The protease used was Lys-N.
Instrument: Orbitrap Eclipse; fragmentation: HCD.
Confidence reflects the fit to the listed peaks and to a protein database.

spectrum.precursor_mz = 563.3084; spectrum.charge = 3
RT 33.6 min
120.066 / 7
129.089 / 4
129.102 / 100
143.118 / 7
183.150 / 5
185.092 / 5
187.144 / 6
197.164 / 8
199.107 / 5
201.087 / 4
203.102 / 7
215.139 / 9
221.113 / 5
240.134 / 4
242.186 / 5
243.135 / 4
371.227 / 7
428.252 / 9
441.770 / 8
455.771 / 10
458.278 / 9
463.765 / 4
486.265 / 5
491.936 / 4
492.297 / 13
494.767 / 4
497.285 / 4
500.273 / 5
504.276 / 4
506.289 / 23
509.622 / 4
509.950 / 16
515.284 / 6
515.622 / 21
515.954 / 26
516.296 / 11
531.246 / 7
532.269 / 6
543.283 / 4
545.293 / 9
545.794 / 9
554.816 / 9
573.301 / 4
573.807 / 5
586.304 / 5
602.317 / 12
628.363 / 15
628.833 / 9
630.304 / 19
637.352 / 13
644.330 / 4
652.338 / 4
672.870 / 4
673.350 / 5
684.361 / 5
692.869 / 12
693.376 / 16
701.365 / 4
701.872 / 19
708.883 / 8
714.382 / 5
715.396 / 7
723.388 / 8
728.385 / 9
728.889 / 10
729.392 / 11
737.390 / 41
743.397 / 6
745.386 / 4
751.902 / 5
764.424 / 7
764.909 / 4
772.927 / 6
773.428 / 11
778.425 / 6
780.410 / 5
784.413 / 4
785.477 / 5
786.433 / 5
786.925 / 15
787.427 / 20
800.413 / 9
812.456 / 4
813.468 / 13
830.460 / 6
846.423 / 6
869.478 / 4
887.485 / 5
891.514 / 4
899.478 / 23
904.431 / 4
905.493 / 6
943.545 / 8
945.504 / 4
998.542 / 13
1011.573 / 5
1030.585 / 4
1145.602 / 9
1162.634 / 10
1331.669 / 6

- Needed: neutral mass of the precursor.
  Applying (m/z − 1.00728) × 3 yields 1686.903 Da.

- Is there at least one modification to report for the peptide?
  No, there is none to report.

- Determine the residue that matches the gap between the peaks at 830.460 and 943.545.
  Gap: 113.085 | Match: leucine or isoleucine (L/I) | Residue mass: 113.084

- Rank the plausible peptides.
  {"KLEEKTTISDKEAVP": "99%"}

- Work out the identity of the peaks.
  215.139 is y2, 242.186 is b2, 371.227 is b3, 428.252 is internal KEAV, 463.765 is b8-NH3(2+), 500.273 is b4, 573.301 is b10(2+), 573.807 is b10(2+) M+1, 628.363 is b5, 628.833 is b11-NH3(2+), 637.352 is b11(2+), 692.869 is b12-H2O(2+), 693.376 is b12-H2O(2+) M+1, 701.872 is b12(2+), 728.385 is b13-H2O(2+), 728.889 is b13-H2O(2+) M+1, 729.392 is b13-H2O(2+) M+2, 737.390 is b13(2+), 780.410 is y14(2+), 786.925 is b14(2+), 787.427 is b14(2+) M+1, 812.456 is b7-H2O, 830.460 is b7, 943.545 is b8, 1030.585 is b9, 1145.602 is b10

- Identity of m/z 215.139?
  The ion y2 accounts for m/z 215.139: the last 2 residues (VP), charge 1+.